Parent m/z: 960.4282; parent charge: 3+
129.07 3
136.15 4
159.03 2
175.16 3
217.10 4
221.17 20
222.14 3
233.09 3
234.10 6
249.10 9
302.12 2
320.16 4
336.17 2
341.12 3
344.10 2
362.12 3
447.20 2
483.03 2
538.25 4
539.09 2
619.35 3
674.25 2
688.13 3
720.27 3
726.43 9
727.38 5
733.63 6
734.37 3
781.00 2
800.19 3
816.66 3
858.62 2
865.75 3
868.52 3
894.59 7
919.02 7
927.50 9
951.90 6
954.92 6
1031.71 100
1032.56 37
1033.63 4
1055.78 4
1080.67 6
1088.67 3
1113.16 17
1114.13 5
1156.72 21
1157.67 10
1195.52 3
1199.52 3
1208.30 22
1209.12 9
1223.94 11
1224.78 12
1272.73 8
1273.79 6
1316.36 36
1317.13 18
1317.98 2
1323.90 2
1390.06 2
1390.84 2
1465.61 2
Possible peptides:
- TFSECSYPETEEEAEALPGRDSLYR (firm, 99%)
Modifications: none
Error: +0.8 ppm
Explained intensity: 49%
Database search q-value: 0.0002
Source protein: DENN domain-containing protein 2B (Dennd2b, Q924W7)
Location: 228-252
Taxon: Mus musculus
Order not shown by the fragments: T1-F2, P8-D21, S22-Y24
Annotation: Imm-Y (136.15) | y1 (175.16) | a2 (221.17) | b2 (249.10) | y2-H2O (320.16) | b3 (336.17) | b4-H2O (447.20) | y4 (538.25) | y18(2+) (1031.71) | y19(2+) (1113.16) | y20(2+) (1156.72) | y21(2+) (1208.30) | y22(2+) (1272.73) | y23(2+) (1316.36)

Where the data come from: Organism of origin: Mus musculus. Recorded for this sample: strain: TX1072 female embryonic stem cell line or derived clone; material: embryonic stem cell nuclear extract; extract: anti-FLAG immunoprecipitation, on-bead digest. The digest was prepared with trypsin. For these measurements the instrument was Orbitrap Fusion and fragmentation was done by HCD. Low-resolution MS/MS; allow 0.5 m/z on fragment masses.